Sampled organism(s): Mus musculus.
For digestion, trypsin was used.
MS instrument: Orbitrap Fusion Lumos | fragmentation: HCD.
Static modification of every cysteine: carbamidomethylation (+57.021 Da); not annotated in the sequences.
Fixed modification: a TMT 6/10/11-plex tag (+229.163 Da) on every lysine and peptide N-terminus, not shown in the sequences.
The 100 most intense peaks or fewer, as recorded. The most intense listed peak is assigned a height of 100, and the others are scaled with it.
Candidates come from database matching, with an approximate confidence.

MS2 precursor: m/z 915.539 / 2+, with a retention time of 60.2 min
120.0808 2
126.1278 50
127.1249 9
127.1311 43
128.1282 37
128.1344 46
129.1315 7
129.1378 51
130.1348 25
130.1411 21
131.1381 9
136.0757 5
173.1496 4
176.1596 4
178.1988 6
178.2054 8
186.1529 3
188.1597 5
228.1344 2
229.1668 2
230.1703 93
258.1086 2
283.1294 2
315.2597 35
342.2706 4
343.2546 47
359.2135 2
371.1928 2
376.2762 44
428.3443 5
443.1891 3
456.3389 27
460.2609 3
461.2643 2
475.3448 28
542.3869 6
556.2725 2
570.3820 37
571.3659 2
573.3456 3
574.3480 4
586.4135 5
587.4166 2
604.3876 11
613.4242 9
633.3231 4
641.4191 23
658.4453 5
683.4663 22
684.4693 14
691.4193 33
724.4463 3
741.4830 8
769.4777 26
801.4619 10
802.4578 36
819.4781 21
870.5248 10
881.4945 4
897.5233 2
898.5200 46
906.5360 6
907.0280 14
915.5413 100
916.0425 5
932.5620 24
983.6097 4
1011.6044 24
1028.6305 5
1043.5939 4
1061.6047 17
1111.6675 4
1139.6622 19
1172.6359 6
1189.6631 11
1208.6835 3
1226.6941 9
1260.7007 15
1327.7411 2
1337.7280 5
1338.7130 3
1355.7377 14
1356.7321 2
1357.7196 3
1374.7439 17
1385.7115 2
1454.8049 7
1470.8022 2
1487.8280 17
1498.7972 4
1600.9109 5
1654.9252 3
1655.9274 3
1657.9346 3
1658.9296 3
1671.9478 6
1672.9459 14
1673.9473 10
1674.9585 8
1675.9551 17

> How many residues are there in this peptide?
12 residues.

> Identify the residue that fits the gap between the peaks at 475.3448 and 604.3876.
Spacing 129.0428 -> glutamate (E), residue mass 129.0426.

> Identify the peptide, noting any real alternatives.
ILNAQELQSEVK
Match confidence: high

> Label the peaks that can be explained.
126.13 tag reporter; 127.12 tag reporter; 127.13 tag reporter; 128.13 tag reporter; 128.13 tag reporter; 129.13 tag reporter; 129.14 tag reporter; 130.13 tag reporter; 130.14 tag reporter; 131.14 tag reporter; 228.13 int LN; 230.17 intact tag; 258.11 int QE; 315.26 a1; 343.25 b1; 371.19 int QEL; 376.28 y1; 428.34 a2; 443.19 int NAQE; 456.34 b2; 475.34 y2; 542.39 a3; 570.38 b3; 604.39 y3; 613.42 a4; 641.42 b4; 691.42 y4; 741.48 a5; 769.48 b5; 801.46 y5-H2O; 802.46 y5-NH3; 819.48 y5; 870.52 a6; 881.49 b6-NH3; 898.52 b6; 906.54 prec-H2O²⁺; 907.03 prec-NH3²⁺; 915.54 prec²⁺; 916.04 prec²⁺ iso1; 932.56 y6; 983.61 a7; 1011.60 b7; 1043.59 y7-H2O; 1061.60 y7; 1111.67 a8; 1139.66 b8; 1172.64 y8-NH3; 1189.66 y8; 1208.68 b9-H2O; 1226.69 b9; 1260.70 y9; 1327.74 a10; 1337.73 b10-H2O; 1338.71 b10-NH3; 1355.74 b10; 1356.73 b10 iso1; 1357.72 y10-NH3; 1374.74 y10; 1454.80 b11; 1470.80 y11-NH3; 1487.83 y11

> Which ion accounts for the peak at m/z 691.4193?
The identity of the m/z 691.4193 peak is y4: the last 4 residues (SEVK), charge 1+.

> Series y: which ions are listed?
y1, y2, y3, y4, y5, y6, y7, y8, y9, y10 and y11.

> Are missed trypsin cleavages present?
The peptide contains none.

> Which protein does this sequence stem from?
Tryptophan 2,3-dioxygenase (Tdo2, P48776), residues 51 to 62.